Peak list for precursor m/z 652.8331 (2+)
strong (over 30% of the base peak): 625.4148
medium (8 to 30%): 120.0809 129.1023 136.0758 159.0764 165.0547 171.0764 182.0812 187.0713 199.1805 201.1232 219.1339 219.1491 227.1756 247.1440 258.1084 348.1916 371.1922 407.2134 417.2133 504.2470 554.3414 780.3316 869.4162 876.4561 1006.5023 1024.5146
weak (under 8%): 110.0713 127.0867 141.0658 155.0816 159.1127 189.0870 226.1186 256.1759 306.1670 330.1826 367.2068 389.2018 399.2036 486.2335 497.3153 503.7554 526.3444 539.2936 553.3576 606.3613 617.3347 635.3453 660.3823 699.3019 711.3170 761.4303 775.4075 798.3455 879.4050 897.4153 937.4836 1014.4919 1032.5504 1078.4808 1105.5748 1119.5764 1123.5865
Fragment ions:
| m/z | ion |
|---|---|
| 110.07 | imm H |
| 136.08 | imm Y |
| 182.08 | y1 |
| 199.18 | a2 |
| 227.18 | b2 |
| 503.76 | b9-H2O++ |
| 606.36 | b5 |
| 699.30 | y6 |
| 937.48 | b8 |
| 1006.50 | b9-H2O |
| 1014.49 | y9-CH4SO |
| 1024.51 | b9 |
| 1078.48 | y9 |
| 1105.57 | b10-H2O |
| 1123.59 | b10 |
Likeliest peptide: LLIEHPSM[Oxidation]SVY (firm)
PTMs: oxidation on M8 | Bond coverage: 5 of 10 | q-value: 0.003 | Precursor neutral mass: 1303.652 Da | Order not fixed by the main ion series: I3-H5, P6-M8

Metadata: Organism: Homo sapiens. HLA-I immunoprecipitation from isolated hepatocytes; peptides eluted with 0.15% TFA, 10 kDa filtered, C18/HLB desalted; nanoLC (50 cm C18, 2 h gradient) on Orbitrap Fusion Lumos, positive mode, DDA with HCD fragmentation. No protease was added before measurement. The measurements used Orbitrap Fusion Lumos as the mass spectrometer and HCD for fragmentation.